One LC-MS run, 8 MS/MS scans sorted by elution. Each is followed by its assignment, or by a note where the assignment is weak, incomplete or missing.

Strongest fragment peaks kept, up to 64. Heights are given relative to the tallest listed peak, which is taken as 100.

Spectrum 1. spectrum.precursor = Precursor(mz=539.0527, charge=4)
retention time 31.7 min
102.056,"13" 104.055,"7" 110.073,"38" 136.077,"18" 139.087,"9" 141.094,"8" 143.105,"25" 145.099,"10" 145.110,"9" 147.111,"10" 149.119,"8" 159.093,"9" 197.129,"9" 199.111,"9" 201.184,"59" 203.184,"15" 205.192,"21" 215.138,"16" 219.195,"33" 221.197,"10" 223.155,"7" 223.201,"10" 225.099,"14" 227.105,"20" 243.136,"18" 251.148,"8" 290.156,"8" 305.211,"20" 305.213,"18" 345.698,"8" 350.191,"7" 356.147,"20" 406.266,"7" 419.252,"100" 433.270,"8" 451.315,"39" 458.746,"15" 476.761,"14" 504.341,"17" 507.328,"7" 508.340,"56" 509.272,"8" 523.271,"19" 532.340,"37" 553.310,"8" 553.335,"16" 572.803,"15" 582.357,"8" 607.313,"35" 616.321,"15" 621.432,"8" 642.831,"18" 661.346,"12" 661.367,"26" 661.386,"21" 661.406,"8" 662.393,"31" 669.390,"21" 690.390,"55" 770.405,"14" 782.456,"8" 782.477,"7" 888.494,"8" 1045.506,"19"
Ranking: {"[iTRAQ8plex]-AGHEALSIIVDEYK[iTRAQ8plex]": "55%"}
Identified fragments:
102.056,"13"[imm(E)] 104.055,"7"[n/a] 110.073,"38"[imm(H)] 136.077,"18"[imm(Y)] 139.087,"9"[n/a] 141.094,"8"[n/a] 143.105,"25"[n/a] 145.099,"10"[n/a] 145.110,"9"[n/a] 147.111,"10"[n/a] 149.119,"8"[n/a] 159.093,"9"[n/a] 197.129,"9"[n/a] 199.111,"9"[n/a] 201.184,"59"[n/a] 203.184,"15"[n/a] 205.192,"21"[n/a] 215.138,"16"[n/a] 219.195,"33"[n/a] 221.197,"10"[n/a] 223.155,"7"[n/a] 223.201,"10"[n/a] 225.099,"14"[n/a] 227.105,"20"[n/a] 243.136,"18"[n/a] 251.148,"8"[n/a] 290.156,"8"[n/a] 305.211,"20"[n/a] 305.213,"18"[intact tag] 345.698,"8"[n/a] 350.191,"7"[b4^2+] 356.147,"20"[n/a] 406.266,"7"[n/a] 419.252,"100"[n/a] 433.270,"8"[b2] 451.315,"39"[y1] 458.746,"15"[n/a] 476.761,"14"[b7-18^2+] 504.341,"17"[n/a] 507.328,"7"[n/a] 508.340,"56"[n/a] 509.272,"8"[n/a] 523.271,"19"[n/a] 532.340,"37"[n/a] 553.310,"8"[n/a] 553.335,"16"[n/a] 572.803,"15"[n/a] 582.357,"8"[n/a] 607.313,"35"[n/a] 616.321,"15"[n/a] 621.432,"8"[n/a] 642.831,"18"[n/a] 661.346,"12"[n/a] 661.367,"26"[n/a] 661.386,"21"[n/a] 661.406,"8"[n/a] 662.393,"31"[n/a] 669.390,"21"[n/a] 690.390,"55"[n/a] 770.405,"14"[b5] 782.456,"8"[n/a] 782.477,"7"[n/a] 888.494,"8"[n/a] 1045.506,"19"[n/a]

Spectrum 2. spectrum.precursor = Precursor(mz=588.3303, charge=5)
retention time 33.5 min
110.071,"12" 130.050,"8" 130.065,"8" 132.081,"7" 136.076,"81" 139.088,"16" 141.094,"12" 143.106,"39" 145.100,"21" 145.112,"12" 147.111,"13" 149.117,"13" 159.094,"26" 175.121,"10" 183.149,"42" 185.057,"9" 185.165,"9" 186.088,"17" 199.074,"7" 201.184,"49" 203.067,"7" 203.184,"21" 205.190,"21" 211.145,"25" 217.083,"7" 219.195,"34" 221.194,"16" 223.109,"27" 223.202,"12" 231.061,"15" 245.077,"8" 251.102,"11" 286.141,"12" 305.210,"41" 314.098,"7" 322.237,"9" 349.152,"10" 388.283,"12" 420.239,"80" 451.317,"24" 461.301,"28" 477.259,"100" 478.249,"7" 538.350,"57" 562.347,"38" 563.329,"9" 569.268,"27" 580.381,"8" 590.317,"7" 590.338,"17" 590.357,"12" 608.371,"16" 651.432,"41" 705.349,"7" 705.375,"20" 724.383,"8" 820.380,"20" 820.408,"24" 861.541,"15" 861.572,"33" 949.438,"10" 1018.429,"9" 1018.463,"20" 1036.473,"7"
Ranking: {"[iTRAQ8plex]-DGIDDESYGQIFK[iTRAQ8plex]PIISK[iTRAQ8plex]": "99%"}
Modifications: an iTRAQ 8-plex tag on the N-terminus, an iTRAQ 8-plex tag on K13 and an iTRAQ 8-plex tag on K18
Chemical formula: C112[13C]21H213N30[15N]3O40
Error: -3.8 ppm
Identified fragments:
110.071,"12"[n/a] 130.050,"8"[n/a] 130.065,"8"[n/a] 132.081,"7"[n/a] 136.076,"81"[imm(Y)] 139.088,"16"[n/a] 141.094,"12"[n/a] 143.106,"39"[n/a] 145.100,"21"[n/a] 145.112,"12"[n/a] 147.111,"13"[n/a] 149.117,"13"[n/a] 159.094,"26"[n/a] 175.121,"10"[n/a] 183.149,"42"[internal-PI-28] 185.057,"9"[n/a] 185.165,"9"[n/a] 186.088,"17"[internal-GQ] 199.074,"7"[n/a] 201.184,"49"[n/a] 203.067,"7"[internal-DD-28] 203.184,"21"[n/a] 205.190,"21"[n/a] 211.145,"25"[internal-PI] 217.083,"7"[internal-ES] 219.195,"34"[n/a] 221.194,"16"[n/a] 223.109,"27"[internal-SY-28] 223.202,"12"[n/a] 231.061,"15"[internal-DD] 245.077,"8"[internal-DE] 251.102,"11"[internal-SY] 286.141,"12"[internal-GID] 305.210,"41"[intact tag] 314.098,"7"[n/a] 322.237,"9"[n/a] 349.152,"10"[internal-YGQ] 388.283,"12"[n/a] 420.239,"80"[b1] 451.317,"24"[y1] 461.301,"28"[n/a] 477.259,"100"[b2] 478.249,"7"[n/a] 538.350,"57"[y2] 562.347,"38"[a3] 563.329,"9"[n/a] 569.268,"27"[n/a] 580.381,"8"[y10^3+] 590.317,"7"[n/a] 590.338,"17"[b3] 590.357,"12"[n/a] 608.371,"16"[n/a] 651.432,"41"[y3] 705.349,"7"[n/a] 705.375,"20"[b4] 724.383,"8"[n/a] 820.380,"20"[n/a] 820.408,"24"[b5] 861.541,"15"[y10-17^2+] 861.572,"33"[y5] 949.438,"10"[b6] 1018.429,"9"[n/a] 1018.463,"20"[b7-18] 1036.473,"7"[b7]

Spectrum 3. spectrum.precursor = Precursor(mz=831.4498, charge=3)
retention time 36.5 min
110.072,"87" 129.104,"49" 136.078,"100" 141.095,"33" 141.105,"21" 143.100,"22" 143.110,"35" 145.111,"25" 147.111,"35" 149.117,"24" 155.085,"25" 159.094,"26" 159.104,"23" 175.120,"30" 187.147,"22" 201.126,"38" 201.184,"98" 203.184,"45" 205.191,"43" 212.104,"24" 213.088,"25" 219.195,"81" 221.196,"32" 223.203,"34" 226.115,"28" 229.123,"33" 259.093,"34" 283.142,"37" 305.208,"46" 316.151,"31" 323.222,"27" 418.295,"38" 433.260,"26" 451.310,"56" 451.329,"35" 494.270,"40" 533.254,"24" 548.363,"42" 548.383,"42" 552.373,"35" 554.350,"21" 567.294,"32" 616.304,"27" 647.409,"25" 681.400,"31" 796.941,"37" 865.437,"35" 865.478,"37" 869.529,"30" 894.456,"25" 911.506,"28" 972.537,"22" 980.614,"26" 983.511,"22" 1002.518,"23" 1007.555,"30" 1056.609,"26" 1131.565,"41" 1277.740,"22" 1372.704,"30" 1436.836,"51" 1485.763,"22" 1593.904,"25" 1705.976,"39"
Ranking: {"[iTRAQ8plex]-LGTAMSHEIQLMAEGAPK[iTRAQ8plex]": "99%"}
Modifications: an iTRAQ 8-plex tag on the N-terminus and an iTRAQ 8-plex tag on K18
Chemical formula: C94[13C]14H182N28[15N]2O32S2
Error: -4.5 ppm
Identified fragments:
110.072,"87"[imm(H)] 129.104,"49"[n/a] 136.078,"100"[n/a] 141.095,"33"[n/a] 141.105,"21"[n/a] 143.100,"22"[n/a] 143.110,"35"[n/a] 145.111,"25"[n/a] 147.111,"35"[n/a] 149.117,"24"[n/a] 155.085,"25"[n/a] 159.094,"26"[n/a] 159.104,"23"[n/a] 175.120,"30"[n/a] 187.147,"22"[n/a] 201.126,"38"[n/a] 201.184,"98"[n/a] 203.184,"45"[n/a] 205.191,"43"[n/a] 212.104,"24"[n/a] 213.088,"25"[n/a] 219.195,"81"[n/a] 221.196,"32"[n/a] 223.203,"34"[n/a] 226.115,"28"[n/a] 229.123,"33"[n/a] 259.093,"34"[n/a] 283.142,"37"[n/a] 305.208,"46"[intact tag] 316.151,"31"[n/a] 323.222,"27"[n/a] 418.295,"38"[b1] 433.260,"26"[n/a] 451.310,"56"[y1] 451.329,"35"[n/a] 494.270,"40"[n/a] 533.254,"24"[n/a] 548.363,"42"[y2] 548.383,"42"[n/a] 552.373,"35"[n/a] 554.350,"21"[n/a] 567.294,"32"[n/a] 616.304,"27"[n/a] 647.409,"25"[b4] 681.400,"31"[y10^2+] 796.941,"37"[n/a] 865.437,"35"[n/a] 865.478,"37"[b6] 869.529,"30"[n/a] 894.456,"25"[n/a] 911.506,"28"[n/a] 972.537,"22"[n/a] 980.614,"26"[n/a] 983.511,"22"[n/a] 1002.518,"23"[b7] 1007.555,"30"[y7] 1056.609,"26"[n/a] 1131.565,"41"[b8] 1277.740,"22"[n/a] 1372.704,"30"[b10] 1436.836,"51"[n/a] 1485.763,"22"[n/a] 1593.904,"25"[n/a] 1705.976,"39"[n/a]

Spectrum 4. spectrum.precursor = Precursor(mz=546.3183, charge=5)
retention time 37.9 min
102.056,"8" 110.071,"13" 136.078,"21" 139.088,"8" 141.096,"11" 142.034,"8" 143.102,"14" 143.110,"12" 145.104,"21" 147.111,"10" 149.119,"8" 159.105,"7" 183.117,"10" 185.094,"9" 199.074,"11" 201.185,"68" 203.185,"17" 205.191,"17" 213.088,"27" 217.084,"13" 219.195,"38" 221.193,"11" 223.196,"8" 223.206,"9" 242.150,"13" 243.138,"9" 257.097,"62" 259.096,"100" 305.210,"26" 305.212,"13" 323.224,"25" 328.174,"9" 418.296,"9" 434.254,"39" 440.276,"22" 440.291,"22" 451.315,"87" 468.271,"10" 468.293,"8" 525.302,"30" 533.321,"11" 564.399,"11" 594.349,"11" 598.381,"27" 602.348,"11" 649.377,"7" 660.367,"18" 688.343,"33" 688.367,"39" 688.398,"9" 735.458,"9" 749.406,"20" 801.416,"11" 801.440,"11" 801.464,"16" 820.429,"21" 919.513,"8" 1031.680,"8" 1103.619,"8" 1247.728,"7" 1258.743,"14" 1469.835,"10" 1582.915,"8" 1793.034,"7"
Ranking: {"[iTRAQ8plex]-YGYILPDITK[iTRAQ8plex]DELFK[iTRAQ8plex]": "90%"}
Modifications: an iTRAQ 8-plex tag on the N-terminus, an iTRAQ 8-plex tag on K10 and an iTRAQ 8-plex tag on K15
Chemical formula: C108[13C]21H203N26[15N]3O34
Error: -4.1 ppm
Identified fragments:
102.056,"8"[n/a] 110.071,"13"[n/a] 136.078,"21"[imm(Y)] 139.088,"8"[n/a] 141.096,"11"[n/a] 142.034,"8"[n/a] 143.102,"14"[n/a] 143.110,"12"[n/a] 145.104,"21"[n/a] 147.111,"10"[n/a] 149.119,"8"[n/a] 159.105,"7"[n/a] 183.117,"10"[n/a] 185.094,"9"[n/a] 199.074,"11"[n/a] 201.185,"68"[n/a] 203.185,"17"[n/a] 205.191,"17"[n/a] 213.088,"27"[n/a] 217.084,"13"[n/a] 219.195,"38"[n/a] 221.193,"11"[n/a] 223.196,"8"[n/a] 223.206,"9"[n/a] 242.150,"13"[n/a] 243.138,"9"[n/a] 257.097,"62"[n/a] 259.096,"100"[n/a] 305.210,"26"[intact tag] 305.212,"13"[n/a] 323.224,"25"[n/a] 328.174,"9"[n/a] 418.296,"9"[n/a] 434.254,"39"[n/a] 440.276,"22"[a1] 440.291,"22"[n/a] 451.315,"87"[y1] 468.271,"10"[b1] 468.293,"8"[n/a] 525.302,"30"[b2] 533.321,"11"[n/a] 564.399,"11"[n/a] 594.349,"11"[n/a] 598.381,"27"[y2] 602.348,"11"[n/a] 649.377,"7"[internal-TK[iTRAQ8plex]D] 660.367,"18"[a3] 688.343,"33"[n/a] 688.367,"39"[b3] 688.398,"9"[n/a] 735.458,"9"[n/a] 749.406,"20"[n/a] 801.416,"11"[n/a] 801.440,"11"[b4] 801.464,"16"[n/a] 820.429,"21"[n/a] 919.513,"8"[n/a] 1031.680,"8"[n/a] 1103.619,"8"[n/a] 1247.728,"7"[n/a] 1258.743,"14"[n/a] 1469.835,"10"[n/a] 1582.915,"8"[n/a] 1793.034,"7"[n/a]

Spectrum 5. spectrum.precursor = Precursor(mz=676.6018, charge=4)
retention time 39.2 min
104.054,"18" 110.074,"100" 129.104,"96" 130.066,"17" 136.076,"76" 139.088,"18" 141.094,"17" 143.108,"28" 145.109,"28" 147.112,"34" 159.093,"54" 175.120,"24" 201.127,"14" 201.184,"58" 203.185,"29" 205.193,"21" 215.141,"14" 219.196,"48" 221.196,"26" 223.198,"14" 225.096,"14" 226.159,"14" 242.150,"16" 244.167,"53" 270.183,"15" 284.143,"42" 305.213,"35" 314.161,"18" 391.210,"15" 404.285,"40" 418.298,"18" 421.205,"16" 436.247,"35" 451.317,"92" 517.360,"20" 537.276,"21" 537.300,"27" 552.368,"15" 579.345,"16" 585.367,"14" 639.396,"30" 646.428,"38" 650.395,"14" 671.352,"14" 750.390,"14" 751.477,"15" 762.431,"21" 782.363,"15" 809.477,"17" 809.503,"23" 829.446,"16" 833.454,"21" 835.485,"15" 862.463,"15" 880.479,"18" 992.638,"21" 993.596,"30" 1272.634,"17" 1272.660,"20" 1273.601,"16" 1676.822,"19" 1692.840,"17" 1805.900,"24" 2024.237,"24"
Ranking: {"[iTRAQ8plex]-MTITEFMNHPWIMQSTK[iTRAQ8plex]": "99%"}
Modifications: an iTRAQ 8-plex tag on the N-terminus and an iTRAQ 8-plex tag on K17
Chemical formula: C107[13C]14H191N29[15N]2O32S3
Error: -2.3 ppm
Identified fragments:
104.054,"18"[imm(M)] 110.074,"100"[imm(H)] 129.104,"96"[n/a] 130.066,"17"[n/a] 136.076,"76"[n/a] 139.088,"18"[n/a] 141.094,"17"[n/a] 143.108,"28"[n/a] 145.109,"28"[n/a] 147.112,"34"[n/a] 159.093,"54"[imm(W)] 175.120,"24"[n/a] 201.127,"14"[n/a] 201.184,"58"[n/a] 203.185,"29"[n/a] 205.193,"21"[n/a] 215.141,"14"[n/a] 219.196,"48"[n/a] 221.196,"26"[n/a] 223.198,"14"[n/a] 225.096,"14"[n/a] 226.159,"14"[y1^2+] 242.150,"16"[n/a] 244.167,"53"[n/a] 270.183,"15"[n/a] 284.143,"42"[n/a] 305.213,"35"[intact tag] 314.161,"18"[n/a] 391.210,"15"[n/a] 404.285,"40"[n/a] 418.298,"18"[n/a] 421.205,"16"[n/a] 436.247,"35"[b1] 451.317,"92"[y1] 517.360,"20"[n/a] 537.276,"21"[n/a] 537.300,"27"[b2] 552.368,"15"[y2] 579.345,"16"[n/a] 585.367,"14"[n/a] 639.396,"30"[y3] 646.428,"38"[n/a] 650.395,"14"[b3] 671.352,"14"[n/a] 750.390,"14"[n/a] 751.477,"15"[n/a] 762.431,"21"[n/a] 782.363,"15"[n/a] 809.477,"17"[n/a] 809.503,"23"[n/a] 829.446,"16"[n/a] 833.454,"21"[n/a] 835.485,"15"[n/a] 862.463,"15"[b5-18] 880.479,"18"[b5] 992.638,"21"[n/a] 993.596,"30"[n/a] 1272.634,"17"[b8] 1272.660,"20"[n/a] 1273.601,"16"[n/a] 1676.822,"19"[y11] 1692.840,"17"[b11] 1805.900,"24"[b12] 2024.237,"24"[n/a]

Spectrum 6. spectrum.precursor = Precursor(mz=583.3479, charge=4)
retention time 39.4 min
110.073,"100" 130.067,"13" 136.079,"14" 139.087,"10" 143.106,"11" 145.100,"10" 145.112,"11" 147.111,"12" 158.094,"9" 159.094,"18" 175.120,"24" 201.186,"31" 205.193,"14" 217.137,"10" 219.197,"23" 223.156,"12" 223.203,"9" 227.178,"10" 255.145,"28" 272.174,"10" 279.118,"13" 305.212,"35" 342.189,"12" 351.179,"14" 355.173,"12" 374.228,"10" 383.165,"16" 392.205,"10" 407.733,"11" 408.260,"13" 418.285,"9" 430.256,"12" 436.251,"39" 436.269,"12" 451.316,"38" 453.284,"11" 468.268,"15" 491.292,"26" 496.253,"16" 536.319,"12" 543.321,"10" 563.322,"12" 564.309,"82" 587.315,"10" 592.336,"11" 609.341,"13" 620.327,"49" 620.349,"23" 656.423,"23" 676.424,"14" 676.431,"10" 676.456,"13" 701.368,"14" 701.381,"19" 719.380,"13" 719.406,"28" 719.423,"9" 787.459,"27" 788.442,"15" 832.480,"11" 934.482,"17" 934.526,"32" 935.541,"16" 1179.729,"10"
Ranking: {"[iTRAQ8plex]-WEVLIGSTHILTPQK[iTRAQ8plex]": "90%"}
Modifications: an iTRAQ 8-plex tag on the N-terminus and an iTRAQ 8-plex tag on K15
Chemical formula: C94[13C]14H176N26[15N]2O28
Error: +0.2 ppm
Identified fragments:
110.073,"100"[imm(H)] 130.067,"13"[n/a] 136.079,"14"[n/a] 139.087,"10"[n/a] 143.106,"11"[n/a] 145.100,"10"[n/a] 145.112,"11"[n/a] 147.111,"12"[n/a] 158.094,"9"[n/a] 159.094,"18"[imm(W)] 175.120,"24"[n/a] 201.186,"31"[n/a] 205.193,"14"[n/a] 217.137,"10"[n/a] 219.197,"23"[n/a] 223.156,"12"[n/a] 223.203,"9"[n/a] 227.178,"10"[n/a] 255.145,"28"[n/a] 272.174,"10"[n/a] 279.118,"13"[n/a] 305.212,"35"[intact tag] 342.189,"12"[n/a] 351.179,"14"[n/a] 355.173,"12"[n/a] 374.228,"10"[n/a] 383.165,"16"[internal-GSTH] 392.205,"10"[n/a] 407.733,"11"[n/a] 408.260,"13"[n/a] 418.285,"9"[n/a] 430.256,"12"[n/a] 436.251,"39"[n/a] 436.269,"12"[n/a] 451.316,"38"[y1] 453.284,"11"[n/a] 468.268,"15"[n/a] 491.292,"26"[b1] 496.253,"16"[n/a] 536.319,"12"[n/a] 543.321,"10"[n/a] 563.322,"12"[n/a] 564.309,"82"[n/a] 587.315,"10"[n/a] 592.336,"11"[a2] 609.341,"13"[n/a] 620.327,"49"[b2] 620.349,"23"[n/a] 656.423,"23"[n/a] 676.424,"14"[n/a] 676.431,"10"[y3] 676.456,"13"[n/a] 701.368,"14"[n/a] 701.381,"19"[b3-18] 719.380,"13"[n/a] 719.406,"28"[b3] 719.423,"9"[n/a] 787.459,"27"[n/a] 788.442,"15"[n/a] 832.480,"11"[b4] 934.482,"17"[n/a] 934.526,"32"[n/a] 935.541,"16"[n/a] 1179.729,"10"[n/a]

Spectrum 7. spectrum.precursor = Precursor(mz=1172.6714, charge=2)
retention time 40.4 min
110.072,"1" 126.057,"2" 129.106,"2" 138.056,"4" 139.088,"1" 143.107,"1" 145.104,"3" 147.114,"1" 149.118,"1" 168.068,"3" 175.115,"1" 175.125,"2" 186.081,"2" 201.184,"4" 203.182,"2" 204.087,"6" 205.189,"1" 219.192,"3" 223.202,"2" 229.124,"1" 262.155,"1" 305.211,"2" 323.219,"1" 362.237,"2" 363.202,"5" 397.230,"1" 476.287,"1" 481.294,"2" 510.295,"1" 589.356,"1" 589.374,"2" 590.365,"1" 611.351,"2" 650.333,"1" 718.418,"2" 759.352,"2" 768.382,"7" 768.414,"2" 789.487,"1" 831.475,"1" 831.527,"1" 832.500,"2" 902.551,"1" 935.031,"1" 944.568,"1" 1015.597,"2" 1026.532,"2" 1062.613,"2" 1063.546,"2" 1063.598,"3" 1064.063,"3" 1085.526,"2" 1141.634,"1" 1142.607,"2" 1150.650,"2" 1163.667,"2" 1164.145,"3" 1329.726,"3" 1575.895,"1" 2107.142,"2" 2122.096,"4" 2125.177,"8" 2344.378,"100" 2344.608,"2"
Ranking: {"[iTRAQ8plex]-GFGSDK[iTRAQ8plex]EAILELITSR": "90%"}
Modifications: an iTRAQ 8-plex tag on the N-terminus and an iTRAQ 8-plex tag on K6
Chemical formula: C90[13C]14H174N26[15N]2O32
Error: +1.0 ppm
Identified fragments:
110.072,"1"[n/a] 126.057,"2"[n/a] 129.106,"2"[n/a] 138.056,"4"[n/a] 139.088,"1"[n/a] 143.107,"1"[n/a] 145.104,"3"[n/a] 147.114,"1"[n/a] 149.118,"1"[n/a] 168.068,"3"[n/a] 175.115,"1"[n/a] 175.125,"2"[n/a] 186.081,"2"[n/a] 201.184,"4"[n/a] 203.182,"2"[n/a] 204.087,"6"[n/a] 205.189,"1"[n/a] 219.192,"3"[n/a] 223.202,"2"[n/a] 229.124,"1"[n/a] 262.155,"1"[y2] 305.211,"2"[n/a] 323.219,"1"[n/a] 362.237,"2"[b1] 363.202,"5"[y3] 397.230,"1"[n/a] 476.287,"1"[y4] 481.294,"2"[n/a] 510.295,"1"[n/a] 589.356,"1"[n/a] 589.374,"2"[y5] 590.365,"1"[n/a] 611.351,"2"[n/a] 650.333,"1"[n/a] 718.418,"2"[y6] 759.352,"2"[n/a] 768.382,"7"[b5] 768.414,"2"[n/a] 789.487,"1"[n/a] 831.475,"1"[n/a] 831.527,"1"[n/a] 832.500,"2"[n/a] 902.551,"1"[n/a] 935.031,"1"[b12^2+] 944.568,"1"[y8] 1015.597,"2"[y9] 1026.532,"2"[n/a] 1062.613,"2"[n/a] 1063.546,"2"[n/a] 1063.598,"3"[n/a] 1064.063,"3"[n/a] 1085.526,"2"[n/a] 1141.634,"1"[n/a] 1142.607,"2"[n/a] 1150.650,"2"[n/a] 1163.667,"2"[precursor-18^2+] 1164.145,"3"[precursor-17^2+] 1329.726,"3"[b7] 1575.895,"1"[n/a] 2107.142,"2"[n/a] 2122.096,"4"[n/a] 2125.177,"8"[n/a] 2344.378,"100"[n/a] 2344.608,"2"[n/a]

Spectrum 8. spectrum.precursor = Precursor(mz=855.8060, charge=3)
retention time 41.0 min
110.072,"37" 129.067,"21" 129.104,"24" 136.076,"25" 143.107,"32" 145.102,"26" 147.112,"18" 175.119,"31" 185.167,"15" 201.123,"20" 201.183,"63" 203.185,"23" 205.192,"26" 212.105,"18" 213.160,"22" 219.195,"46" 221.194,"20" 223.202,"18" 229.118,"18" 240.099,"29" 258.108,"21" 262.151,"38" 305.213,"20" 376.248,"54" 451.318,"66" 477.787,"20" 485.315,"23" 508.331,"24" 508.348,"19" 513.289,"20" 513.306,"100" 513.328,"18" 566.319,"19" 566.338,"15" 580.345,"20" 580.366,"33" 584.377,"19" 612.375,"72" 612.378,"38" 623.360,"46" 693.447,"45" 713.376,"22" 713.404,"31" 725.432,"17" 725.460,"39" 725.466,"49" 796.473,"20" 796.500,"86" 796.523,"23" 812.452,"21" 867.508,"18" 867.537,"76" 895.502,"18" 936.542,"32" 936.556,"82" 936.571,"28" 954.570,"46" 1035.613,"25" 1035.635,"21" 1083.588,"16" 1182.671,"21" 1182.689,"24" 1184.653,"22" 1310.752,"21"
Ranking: {"[iTRAQ8plex]-AHVLAASVEQATENFLEK[iTRAQ8plex]": "99%"}
Modifications: an iTRAQ 8-plex tag on the N-terminus and an iTRAQ 8-plex tag on K18
Chemical formula: C100[13C]14H185N29[15N]2O35
Error: -3.8 ppm
Identified fragments:
110.072,"37"[imm(H)] 129.067,"21"[n/a] 129.104,"24"[n/a] 136.076,"25"[n/a] 143.107,"32"[n/a] 145.102,"26"[n/a] 147.112,"18"[n/a] 175.119,"31"[n/a] 185.167,"15"[internal-VL-28] 201.123,"20"[internal-VE-28] 201.183,"63"[n/a] 203.185,"23"[n/a] 205.192,"26"[n/a] 212.105,"18"[n/a] 213.160,"22"[internal-VL] 219.195,"46"[n/a] 221.194,"20"[n/a] 223.202,"18"[n/a] 229.118,"18"[internal-VE] 240.099,"29"[internal-EQ-18] 258.108,"21"[internal-EQ] 262.151,"38"[n/a] 305.213,"20"[intact tag] 376.248,"54"[b1] 451.318,"66"[y1] 477.787,"20"[b7^2+] 485.315,"23"[a2] 508.331,"24"[n/a] 508.348,"19"[n/a] 513.289,"20"[n/a] 513.306,"100"[b2] 513.328,"18"[n/a] 566.319,"19"[n/a] 566.338,"15"[n/a] 580.345,"20"[n/a] 580.366,"33"[y2] 584.377,"19"[a3] 612.375,"72"[n/a] 612.378,"38"[b3] 623.360,"46"[n/a] 693.447,"45"[y3] 713.376,"22"[n/a] 713.404,"31"[n/a] 725.432,"17"[n/a] 725.460,"39"[b4] 725.466,"49"[n/a] 796.473,"20"[n/a] 796.500,"86"[b5] 796.523,"23"[n/a] 812.452,"21"[n/a] 867.508,"18"[n/a] 867.537,"76"[b6] 895.502,"18"[n/a] 936.542,"32"[y5-18] 936.556,"82"[b7-18] 936.571,"28"[n/a] 954.570,"46"[b7] 1035.613,"25"[n/a] 1035.635,"21"[b8-18] 1083.588,"16"[y6] 1182.671,"21"[b9] 1182.689,"24"[n/a] 1184.653,"22"[y7] 1310.752,"21"[b10]

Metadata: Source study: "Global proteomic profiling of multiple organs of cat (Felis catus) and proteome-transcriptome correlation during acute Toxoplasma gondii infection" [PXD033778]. In terms of species, the sample is from Felis catus. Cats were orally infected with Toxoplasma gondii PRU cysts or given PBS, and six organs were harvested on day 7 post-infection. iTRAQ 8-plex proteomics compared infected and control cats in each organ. The sample: time: 7 days post-infection. The digest was prepared with trypsin. MS used: TripleTOF 5600.